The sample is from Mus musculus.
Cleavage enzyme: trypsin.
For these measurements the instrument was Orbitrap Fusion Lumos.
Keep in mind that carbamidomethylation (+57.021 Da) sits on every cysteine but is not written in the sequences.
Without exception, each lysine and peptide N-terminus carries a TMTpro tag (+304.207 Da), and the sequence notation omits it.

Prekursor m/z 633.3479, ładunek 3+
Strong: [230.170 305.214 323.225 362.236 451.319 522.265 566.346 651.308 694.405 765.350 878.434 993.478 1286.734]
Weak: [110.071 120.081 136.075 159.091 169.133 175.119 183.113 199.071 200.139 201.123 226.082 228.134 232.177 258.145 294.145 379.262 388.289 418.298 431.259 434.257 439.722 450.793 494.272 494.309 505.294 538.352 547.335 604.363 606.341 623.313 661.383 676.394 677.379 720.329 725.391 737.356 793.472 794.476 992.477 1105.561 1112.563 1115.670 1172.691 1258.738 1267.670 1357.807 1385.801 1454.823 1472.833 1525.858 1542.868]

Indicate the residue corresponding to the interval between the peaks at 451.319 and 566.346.
It works out to 115.027, which fits aspartate (D) (residue mass 115.027).

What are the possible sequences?
1. GCENLNLVQDK (prob. 0.99)

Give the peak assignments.
internal NL-CO 200.139; internal NL 228.134; intact tag 305.214; b1+ 362.236; y1+ 451.319; a2+ 494.272; b2+ 522.265; y2+ 566.346; a3+ 623.313; b3+ 651.308; y3-H2O+ 676.394; y3-NH3+ 677.379; y3+ 694.405; a4+ 737.356; b4+ 765.350; y4+ 793.472; b5+ 878.434; b6+ 992.477; b7+ 1105.561; y7-H2O+ 1115.670